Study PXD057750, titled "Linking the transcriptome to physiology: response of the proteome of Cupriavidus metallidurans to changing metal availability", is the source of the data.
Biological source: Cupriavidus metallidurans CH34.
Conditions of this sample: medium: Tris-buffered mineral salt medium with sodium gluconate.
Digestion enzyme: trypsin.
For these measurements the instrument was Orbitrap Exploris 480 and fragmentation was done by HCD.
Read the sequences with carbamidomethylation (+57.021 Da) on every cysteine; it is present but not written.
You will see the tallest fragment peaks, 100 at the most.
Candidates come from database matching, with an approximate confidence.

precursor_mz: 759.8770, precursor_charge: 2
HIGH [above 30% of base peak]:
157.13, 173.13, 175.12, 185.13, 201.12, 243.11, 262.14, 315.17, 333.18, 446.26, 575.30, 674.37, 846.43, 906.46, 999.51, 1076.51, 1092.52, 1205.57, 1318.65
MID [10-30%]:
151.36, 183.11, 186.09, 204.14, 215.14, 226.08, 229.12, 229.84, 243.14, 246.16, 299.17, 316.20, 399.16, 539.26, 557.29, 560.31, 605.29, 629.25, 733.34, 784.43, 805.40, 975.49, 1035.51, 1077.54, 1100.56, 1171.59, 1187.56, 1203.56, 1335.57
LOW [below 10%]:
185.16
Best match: LANQGETMVEIADK
Estimated confidence: 99%
Monoisotopic mass: 1517.7396 Da
Mass error: -0.1 ppm
Matched intensity: 37%
Cleavages seen: 10 of 13
Protein's organism: Cupriavidus metallidurans
Observed mass: 1517.739 Da
Marked peaks: 1092.52 y10; 185.13 b2; 333.18 y3; 575.30 y5; 446.26 y4; 906.46 y8; 262.14 y2; 157.13 a2; 674.37 y6; 315.17 y3-18; 299.17 b3; 1203.56 y11-17; 557.29 y5-18; 1035.51 y9
Probable co-eluting peptide: TVLETELQTEEAR (2+), giving 175.12 y1; 201.12 b2; 246.16 y2; 605.29 y5; 733.34 y6; 846.43 y7; 1205.57 y10; 1318.65 y11